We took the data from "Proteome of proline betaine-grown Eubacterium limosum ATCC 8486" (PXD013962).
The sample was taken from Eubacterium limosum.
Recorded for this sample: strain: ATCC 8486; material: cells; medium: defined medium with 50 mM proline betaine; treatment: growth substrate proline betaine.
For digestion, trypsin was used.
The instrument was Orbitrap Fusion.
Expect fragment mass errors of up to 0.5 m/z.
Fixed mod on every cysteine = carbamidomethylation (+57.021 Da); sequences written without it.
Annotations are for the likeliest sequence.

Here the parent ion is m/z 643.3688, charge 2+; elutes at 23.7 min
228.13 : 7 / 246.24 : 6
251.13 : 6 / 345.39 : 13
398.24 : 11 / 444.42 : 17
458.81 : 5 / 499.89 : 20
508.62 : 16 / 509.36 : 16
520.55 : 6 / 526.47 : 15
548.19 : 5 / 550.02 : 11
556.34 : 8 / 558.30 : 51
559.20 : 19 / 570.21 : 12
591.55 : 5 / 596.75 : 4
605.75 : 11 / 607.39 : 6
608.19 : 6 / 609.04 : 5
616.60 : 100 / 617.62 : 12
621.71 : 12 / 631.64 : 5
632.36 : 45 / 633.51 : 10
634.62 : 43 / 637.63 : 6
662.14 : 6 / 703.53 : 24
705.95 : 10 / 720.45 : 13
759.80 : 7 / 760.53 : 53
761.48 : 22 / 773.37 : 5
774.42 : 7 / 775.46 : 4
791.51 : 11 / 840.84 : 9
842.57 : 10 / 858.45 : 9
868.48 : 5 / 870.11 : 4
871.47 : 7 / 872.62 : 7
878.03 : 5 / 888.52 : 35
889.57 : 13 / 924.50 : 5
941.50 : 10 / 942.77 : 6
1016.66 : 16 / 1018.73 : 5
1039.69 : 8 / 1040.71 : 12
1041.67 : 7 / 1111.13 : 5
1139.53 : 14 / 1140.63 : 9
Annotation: 246.24 y2 +VK | 345.39 y3 +V | 444.42 y4 +V | 632.36 y6 +GM | 703.53 y7 +A | 760.53 y8 +G | 888.52 y9 +Q | 1016.66 y10 +Q | 558.30 y11++ +V | 398.24 b4 | 526.47 b5 +Q | 842.57 b9 | 941.50 b10 +V | 1040.71 b11 +V | 1139.53 b12 +V | 228.13 y2-H2O | 871.47 y9-NH3 | 509.36 b5-NH3 | 924.50 b10-NH3 | 634.62 p-H2O++ | 633.51 y6 13C | 761.48 y8 13C | 889.57 y9 13C | 1041.67 b11 13C | 1140.63 b12 13C
Possible identities:
* VAVQQGAGMVVVK 0.99
Modified residues: none
Mass error: +0.5 ppm
Explained intensity: 54%
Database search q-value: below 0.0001
Order not fixed by the main ion series: V1-A2, G8-M9